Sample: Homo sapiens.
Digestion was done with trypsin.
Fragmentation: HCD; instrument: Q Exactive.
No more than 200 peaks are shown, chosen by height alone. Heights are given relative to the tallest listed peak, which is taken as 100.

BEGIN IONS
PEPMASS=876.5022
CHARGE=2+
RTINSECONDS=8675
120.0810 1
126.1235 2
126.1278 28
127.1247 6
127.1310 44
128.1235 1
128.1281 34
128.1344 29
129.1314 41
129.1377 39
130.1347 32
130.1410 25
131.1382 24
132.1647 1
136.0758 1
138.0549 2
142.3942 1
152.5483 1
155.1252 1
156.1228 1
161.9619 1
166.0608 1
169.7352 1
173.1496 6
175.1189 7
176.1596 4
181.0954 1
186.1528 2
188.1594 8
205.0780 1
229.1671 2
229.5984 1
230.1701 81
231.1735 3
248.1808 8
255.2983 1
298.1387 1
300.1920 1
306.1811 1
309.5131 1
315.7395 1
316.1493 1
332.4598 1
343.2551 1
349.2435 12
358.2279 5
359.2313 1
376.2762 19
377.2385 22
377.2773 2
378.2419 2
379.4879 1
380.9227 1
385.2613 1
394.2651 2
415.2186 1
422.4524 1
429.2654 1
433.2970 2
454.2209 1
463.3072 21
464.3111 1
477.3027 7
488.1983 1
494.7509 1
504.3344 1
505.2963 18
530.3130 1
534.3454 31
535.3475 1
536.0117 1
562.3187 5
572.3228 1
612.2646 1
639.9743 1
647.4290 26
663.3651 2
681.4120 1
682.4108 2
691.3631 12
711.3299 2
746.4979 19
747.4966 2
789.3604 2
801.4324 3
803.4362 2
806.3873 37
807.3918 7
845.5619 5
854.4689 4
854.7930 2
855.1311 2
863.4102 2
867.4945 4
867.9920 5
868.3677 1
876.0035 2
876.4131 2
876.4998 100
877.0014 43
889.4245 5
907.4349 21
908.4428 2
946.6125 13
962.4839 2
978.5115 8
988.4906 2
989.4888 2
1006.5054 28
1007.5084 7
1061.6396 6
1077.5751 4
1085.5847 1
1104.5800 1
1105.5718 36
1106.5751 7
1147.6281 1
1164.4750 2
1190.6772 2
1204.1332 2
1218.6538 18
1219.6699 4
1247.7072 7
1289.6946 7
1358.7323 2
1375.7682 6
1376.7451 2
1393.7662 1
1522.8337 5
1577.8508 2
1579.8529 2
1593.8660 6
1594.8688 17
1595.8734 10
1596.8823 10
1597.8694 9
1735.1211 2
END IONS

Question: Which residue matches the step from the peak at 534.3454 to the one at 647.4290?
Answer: They sit 113.0836 apart, and that matches leucine or isoleucine (L/I) (residue mass 113.0841).

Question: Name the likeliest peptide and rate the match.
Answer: (tmt)-FQGEDTVVIASK(tmt)
Confidence: 99%

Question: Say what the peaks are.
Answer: 120.08 [F immonium], 126.12 [reporter], 126.13 [reporter], 127.12 [reporter], 127.13 [reporter], 128.12 [reporter], 128.13 [reporter], 128.13 [reporter], 129.13 [reporter], 129.14 [reporter], 130.13 [reporter], 130.14 [reporter], 131.14 [reporter], 230.17 [cleaved tag], 231.17 [cleaved tag iso1], 298.14 [int(DTV-H2O)], 300.19 [int(TVV)], 316.15 [int(DTV)], 349.24 [a1], 376.28 [y1], 377.24 [b1], 377.28 [y1 iso1], 378.24 [b1 iso1], 415.22 [int(DTVV)], 463.31 [y2], 464.31 [y2 iso1], 477.30 [a2], 505.30 [b2], 534.35 [y3], 535.35 [y3 iso1], 562.32 [b3], 647.43 [y4], 663.37 [a4], 691.36 [b4], 746.50 [y5], 747.50 [y5 iso1], 789.36 [b5-NH3], 806.39 [b5], 807.39 [b5 iso1], 845.56 [y6], 867.49 [p-H2O^2+], 867.99 [p-NH3^2+], 876.50 [p^2+], 877.00 [p^2+ iso1], 889.42 [b6-H2O], 907.43 [b6], 908.44 [b6 iso1], 946.61 [y7], 978.51 [a7], 988.49 [b7-H2O], 989.49 [b7-H2O iso1], 1006.51 [b7], 1007.51 [b7 iso1], 1061.64 [y8], 1077.58 [a8], 1105.57 [b8], 1106.58 [b8 iso1], 1190.68 [y9], 1218.65 [b9], 1247.71 [y10], 1289.69 [b10], 1375.77 [y11]

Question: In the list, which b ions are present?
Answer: b1, b2, b3, b4, b5, b6, b7, b8, b9 and b10.

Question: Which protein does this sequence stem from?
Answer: Kinesin-1 heavy chain (KIF5B, P33176), residues 33 to 44.

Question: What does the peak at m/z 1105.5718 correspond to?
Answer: The peak at m/z 1105.5718 comes from b8, that is, the first 8 residues (FQGEDTVV), charge 1+.

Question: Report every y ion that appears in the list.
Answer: y1, y2, y3, y4, y5, y6, y7, y8, y9, y10 and y11.